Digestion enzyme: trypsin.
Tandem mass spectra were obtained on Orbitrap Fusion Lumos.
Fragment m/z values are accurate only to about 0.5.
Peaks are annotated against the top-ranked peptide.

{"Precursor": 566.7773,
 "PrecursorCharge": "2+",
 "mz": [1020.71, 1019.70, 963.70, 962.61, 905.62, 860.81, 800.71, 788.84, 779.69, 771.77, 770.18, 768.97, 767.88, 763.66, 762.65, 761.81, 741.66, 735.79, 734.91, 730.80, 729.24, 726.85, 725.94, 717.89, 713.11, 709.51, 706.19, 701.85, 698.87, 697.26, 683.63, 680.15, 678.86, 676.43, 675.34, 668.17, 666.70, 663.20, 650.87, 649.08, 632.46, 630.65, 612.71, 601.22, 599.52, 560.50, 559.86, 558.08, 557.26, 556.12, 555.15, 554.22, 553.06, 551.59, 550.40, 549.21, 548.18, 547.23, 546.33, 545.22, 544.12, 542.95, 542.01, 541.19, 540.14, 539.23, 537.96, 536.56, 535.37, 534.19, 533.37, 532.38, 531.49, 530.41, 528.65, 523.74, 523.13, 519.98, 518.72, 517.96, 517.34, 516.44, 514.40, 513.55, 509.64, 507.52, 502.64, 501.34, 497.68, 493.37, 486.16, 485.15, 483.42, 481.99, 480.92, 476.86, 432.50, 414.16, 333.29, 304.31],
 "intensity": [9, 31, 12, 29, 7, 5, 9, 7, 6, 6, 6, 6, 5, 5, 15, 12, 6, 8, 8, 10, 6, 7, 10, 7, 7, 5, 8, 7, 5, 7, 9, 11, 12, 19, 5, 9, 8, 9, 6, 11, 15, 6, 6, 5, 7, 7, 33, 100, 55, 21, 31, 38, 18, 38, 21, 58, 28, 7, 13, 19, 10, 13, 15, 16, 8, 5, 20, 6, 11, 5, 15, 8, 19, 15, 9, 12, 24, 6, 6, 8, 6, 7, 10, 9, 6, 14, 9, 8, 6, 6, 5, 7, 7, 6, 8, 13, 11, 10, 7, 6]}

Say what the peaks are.
333.29: y3
432.50: y4
483.42: b6-H2O
501.34: b6
558.08: precursor-H2O^2
632.46: y6
800.71: b9
905.62: y9
962.61: y10
963.70: y10 13C
1019.70: y11
1020.71: y11 13C

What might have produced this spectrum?
IGGGSEAEVGEK (confidence 99%)

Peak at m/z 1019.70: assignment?
That's y11 at m/z 1019.70, in other words the last 11 residues (GGGSEAEVGEK), charge 1+.

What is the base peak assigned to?
m/z: 558.08 | Ion: precursor-H2O^2 | Description: the whole peptide after loss of water

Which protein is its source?
Uncharacterized protein (SELMODRAFT_85251, D8R6P6), residues 394 to 405.